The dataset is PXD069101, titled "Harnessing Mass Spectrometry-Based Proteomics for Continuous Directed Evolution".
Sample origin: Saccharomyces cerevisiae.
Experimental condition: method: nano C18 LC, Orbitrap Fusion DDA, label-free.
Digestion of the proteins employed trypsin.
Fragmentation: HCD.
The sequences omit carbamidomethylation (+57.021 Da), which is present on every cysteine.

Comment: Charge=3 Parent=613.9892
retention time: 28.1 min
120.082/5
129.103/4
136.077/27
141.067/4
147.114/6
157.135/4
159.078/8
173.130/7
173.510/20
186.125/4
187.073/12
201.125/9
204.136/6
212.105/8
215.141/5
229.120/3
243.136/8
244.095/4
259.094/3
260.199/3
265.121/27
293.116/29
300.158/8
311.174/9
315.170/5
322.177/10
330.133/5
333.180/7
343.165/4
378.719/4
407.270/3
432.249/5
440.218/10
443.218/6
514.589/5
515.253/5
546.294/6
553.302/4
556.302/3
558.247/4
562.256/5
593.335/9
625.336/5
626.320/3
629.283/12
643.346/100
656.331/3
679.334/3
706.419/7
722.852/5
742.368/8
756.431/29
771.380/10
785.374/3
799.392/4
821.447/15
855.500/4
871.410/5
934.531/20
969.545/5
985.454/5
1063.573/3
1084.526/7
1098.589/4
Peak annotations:
129.103  y(1)-H2O
147.114  y(1)
159.078  a(2)
186.125  y(2)-H2O
187.073  b(2)
201.125  internal VE-CO
204.136  y(2)
212.105  internal PN
215.141  internal EI-CO
229.120  internal VE
243.136  internal EI
244.095  internal EN
259.094  internal EE
300.158  b(3)
311.174  internal PNV
315.170  y(3)-H2O
322.177  y(6)++
330.133  internal EEA
333.180  y(3)
343.165  internal ENV
378.719  y(7)++
432.249  y(4)
440.218  internal PNVE
443.218  internal IEEA
546.294  y(5)
558.247  b(5)
625.336  y(6)-H2O
626.320  y(6)-NH3
629.283  b(6)
643.346  y(6)
742.368  b(7)
756.431  y(7)
855.500  y(8)
871.410  b(8)
969.545  y(9)
985.454  b(9)
1084.526  b(10)
1098.589  y(10)
What it could be:
- GEIEEAIENVLPNVEGK (firm)
Calculated mass: 1838.9262 Da
Error: +10.6 ppm
Bond coverage: 14 of 16
Protein's organism: Saccharomyces cerevisiae
Residues whose order the peaks leave open: G1-E2